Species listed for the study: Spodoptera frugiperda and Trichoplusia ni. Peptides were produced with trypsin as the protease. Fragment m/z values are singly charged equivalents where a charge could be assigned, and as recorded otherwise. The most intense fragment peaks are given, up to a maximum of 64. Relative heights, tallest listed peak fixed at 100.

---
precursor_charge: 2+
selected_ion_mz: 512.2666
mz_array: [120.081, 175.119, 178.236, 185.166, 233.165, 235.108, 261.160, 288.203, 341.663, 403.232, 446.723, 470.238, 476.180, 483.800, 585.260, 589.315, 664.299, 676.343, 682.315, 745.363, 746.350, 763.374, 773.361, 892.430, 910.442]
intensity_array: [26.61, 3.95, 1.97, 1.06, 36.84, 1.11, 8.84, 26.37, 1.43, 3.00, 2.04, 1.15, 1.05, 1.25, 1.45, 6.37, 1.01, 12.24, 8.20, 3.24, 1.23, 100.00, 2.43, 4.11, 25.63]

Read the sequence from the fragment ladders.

From precursor m/z 512.2666 and charge 2+, the neutral mass comes to 1022.519 Da.

y series, read from the C-terminus, starting from water plus a proton (19.018):
y1 175.119: +156.101 = R
y2 288.203: +113.084 = L/I
y3 403.232: +115.029 = D
y4 589.315: +186.083 = W
y5 676.343: +87.028 = S
y6 763.374: +87.031 = S
y7 910.442: +147.068 = F
The gap from the last y ion to the whole peptide (MH+) is 113.08, which corresponds to L/I

The peptide LFSSWDLR is the match, with a theoretical mass of 1022.519 Da. These steps cannot tell L from I.

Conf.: almost certain, 99%
Peak assignments: y1+ +R = 175.119; y2+ +L = 288.203; y3+ +D = 403.232; y4+ +W = 589.315; y5+ +S = 676.343; y6+ +S = 763.374; y7+ +F = 910.442; b2+ +LF = 261.160; y6-H2O+ = 745.363; y6-NH3+ = 746.350; y7-H2O+ = 892.430; y7-H2O++ = 446.723; a2+ = 233.165; int. FS = 235.108; int. SSWD = 476.180; imm(F) = 120.081